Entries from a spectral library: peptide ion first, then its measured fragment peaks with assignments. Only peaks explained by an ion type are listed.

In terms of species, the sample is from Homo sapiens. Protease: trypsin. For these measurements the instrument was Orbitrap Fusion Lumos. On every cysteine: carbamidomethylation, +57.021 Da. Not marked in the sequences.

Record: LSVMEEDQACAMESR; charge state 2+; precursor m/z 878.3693
173.13=13 "a2"
175.12=26 "y1"
201.12=27 "b2"
233.09=13 "internal ME-28"
261.09=32 "internal ME"
262.15=45 "y2"
282.18=84 "b3-18"
300.19=14 "b3"
390.13=11 "internal MEE"
391.19=28 "y3"
522.23=22 "y4"
593.27=30 "y5"
753.30=64 "y6"
824.34=70 "y7"
935.36=18 "y8-17"
952.40=51 "y8"
1067.42=73 "y9"
1178.46=10 "y10-18"
1179.44=13 "y10-17"
1196.46=100 "y10"
1308.49=15 "y11-17"
1325.51=83 "y11"
1456.55=74 "y12"
1555.61=11 "y13"
Match confidence: confident, 99%